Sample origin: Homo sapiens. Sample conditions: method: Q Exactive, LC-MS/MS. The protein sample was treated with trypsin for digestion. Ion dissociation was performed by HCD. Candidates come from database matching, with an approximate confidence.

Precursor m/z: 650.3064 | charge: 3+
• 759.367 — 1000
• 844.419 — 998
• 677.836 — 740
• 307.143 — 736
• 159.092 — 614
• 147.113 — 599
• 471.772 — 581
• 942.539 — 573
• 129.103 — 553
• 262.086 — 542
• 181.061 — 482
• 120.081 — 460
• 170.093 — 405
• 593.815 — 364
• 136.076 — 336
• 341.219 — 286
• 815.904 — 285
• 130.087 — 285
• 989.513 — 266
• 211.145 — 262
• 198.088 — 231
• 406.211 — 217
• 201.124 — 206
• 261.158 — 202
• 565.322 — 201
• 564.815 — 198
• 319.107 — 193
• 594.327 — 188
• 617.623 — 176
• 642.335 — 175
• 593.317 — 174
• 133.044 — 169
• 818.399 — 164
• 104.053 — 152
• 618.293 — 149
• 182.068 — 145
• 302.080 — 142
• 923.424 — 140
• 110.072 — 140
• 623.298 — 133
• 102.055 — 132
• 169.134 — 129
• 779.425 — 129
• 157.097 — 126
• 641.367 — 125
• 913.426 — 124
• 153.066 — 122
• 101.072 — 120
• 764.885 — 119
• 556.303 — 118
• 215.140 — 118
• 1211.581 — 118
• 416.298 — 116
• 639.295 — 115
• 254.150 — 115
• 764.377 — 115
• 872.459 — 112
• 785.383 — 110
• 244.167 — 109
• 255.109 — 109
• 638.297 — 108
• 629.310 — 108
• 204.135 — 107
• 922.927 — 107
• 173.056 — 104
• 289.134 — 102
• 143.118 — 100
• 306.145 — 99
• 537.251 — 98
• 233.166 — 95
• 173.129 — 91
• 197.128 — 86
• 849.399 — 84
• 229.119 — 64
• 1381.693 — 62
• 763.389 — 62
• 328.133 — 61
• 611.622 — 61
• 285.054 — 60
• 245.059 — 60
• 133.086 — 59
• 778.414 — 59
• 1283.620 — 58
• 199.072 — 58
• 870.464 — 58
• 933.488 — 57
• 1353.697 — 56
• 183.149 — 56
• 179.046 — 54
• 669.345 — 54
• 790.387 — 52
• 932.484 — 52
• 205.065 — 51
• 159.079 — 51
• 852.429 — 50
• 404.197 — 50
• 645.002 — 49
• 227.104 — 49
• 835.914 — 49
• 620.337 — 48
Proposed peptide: NM(+15.99)GLYGERVGAFTMVC(+57.02)K, probability 99%
Molecular formula: C83H133N23O25S3
Precursor mass error: -1.6 ppm
Matched intensity: 44%
Source protein: Aspartate aminotransferase, mitochondrial (GOT2, P00505)
Organism: Homo sapiens
Observed mass: 1947.897 Da
Residues the ladder does not order: N1-M2, G6-V9, G10-F12
Peak annotations: 102.055 is immonium E, 104.053 is immonium M, 120.081 is immonium F, 129.103 is y1-18, 130.087 is y1-17, 133.044 is immonium C(cam), 136.076 is immonium Y, 147.113 is y1, 198.088 is b2-64, 245.059 is b2-17, 255.109 is b3-64, 262.086 is b2, 289.134 is y2-18, 302.080 is b3-17, 307.143 is y2, 319.107 is b3, 406.211 is y3, 537.251 is y4, 638.297 is y5, 677.836 is y12^2, 759.367 is y13^2, 815.904 is y14^2, 835.914 is y15-17^2, 844.419 is y15^2, 913.426 is y8